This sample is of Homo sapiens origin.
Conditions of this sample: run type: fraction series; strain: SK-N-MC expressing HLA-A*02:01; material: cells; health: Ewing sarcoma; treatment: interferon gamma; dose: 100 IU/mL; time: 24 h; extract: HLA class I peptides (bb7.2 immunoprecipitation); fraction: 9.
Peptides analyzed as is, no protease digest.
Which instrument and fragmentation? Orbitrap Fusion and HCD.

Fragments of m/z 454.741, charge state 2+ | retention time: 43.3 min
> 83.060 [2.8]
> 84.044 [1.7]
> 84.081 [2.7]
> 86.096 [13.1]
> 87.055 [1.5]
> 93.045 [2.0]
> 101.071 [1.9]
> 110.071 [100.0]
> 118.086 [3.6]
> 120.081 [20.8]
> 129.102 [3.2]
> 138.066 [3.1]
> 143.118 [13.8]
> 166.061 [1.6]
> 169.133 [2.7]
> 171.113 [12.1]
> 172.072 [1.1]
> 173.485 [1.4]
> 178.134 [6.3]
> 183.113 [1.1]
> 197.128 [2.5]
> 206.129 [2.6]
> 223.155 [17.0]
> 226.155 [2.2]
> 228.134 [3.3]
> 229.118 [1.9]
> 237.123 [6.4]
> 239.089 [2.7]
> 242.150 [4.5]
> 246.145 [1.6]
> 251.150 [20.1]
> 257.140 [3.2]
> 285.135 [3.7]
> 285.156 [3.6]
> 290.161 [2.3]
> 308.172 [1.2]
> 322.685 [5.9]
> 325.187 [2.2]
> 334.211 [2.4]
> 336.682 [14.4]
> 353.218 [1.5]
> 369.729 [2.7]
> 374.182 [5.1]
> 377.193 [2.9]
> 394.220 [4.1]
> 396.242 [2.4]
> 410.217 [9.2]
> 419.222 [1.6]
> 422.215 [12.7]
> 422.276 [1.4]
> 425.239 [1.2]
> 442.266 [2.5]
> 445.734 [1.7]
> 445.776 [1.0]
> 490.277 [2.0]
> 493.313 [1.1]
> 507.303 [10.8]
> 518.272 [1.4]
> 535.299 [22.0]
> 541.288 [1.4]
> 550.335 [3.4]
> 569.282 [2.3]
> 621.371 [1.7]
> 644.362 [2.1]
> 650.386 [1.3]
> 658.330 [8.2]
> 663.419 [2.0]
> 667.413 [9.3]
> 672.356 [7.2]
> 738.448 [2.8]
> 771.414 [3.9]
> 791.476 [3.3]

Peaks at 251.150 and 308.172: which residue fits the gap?
Measured gap 57.022 versus residue mass 57.021: a match to glycine (G).

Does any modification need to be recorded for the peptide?
No, nothing to report.

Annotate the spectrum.
237.12 is y(2) +FA; 374.18 is y(3) +H; 658.33 is y(6) +GNI; 771.41 is y(7) +L; 251.15 is b(2) +HL; 308.17 is b(3) +G; 422.22 is b(4) +N; 535.30 is b(5) +I; 672.36 is b(6) +H; 336.68 is b(6)^2+; 410.22 is b(7)^2+ +F; 290.16 is b(3)-H2O; 518.27 is b(5)-NH3; 223.16 is a(2); 394.22 is a(4); 507.30 is a(5); 644.36 is a(6); 445.73 is precursor-H2O^2+; 143.12 is internal LG-CO; 171.11 is internal LG; 172.07 is internal GN; 228.13 is internal NI; 257.14 is internal HF-CO; 285.14 is internal HF; 285.16 is internal LGN; 86.10 is imm. L/I; 87.06 is imm. N; 110.07 is imm. H; 120.08 is imm. F

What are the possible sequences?
HLGNIHFA - 99%

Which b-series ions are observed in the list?
b2, b3, b4, b5, b6 and b7.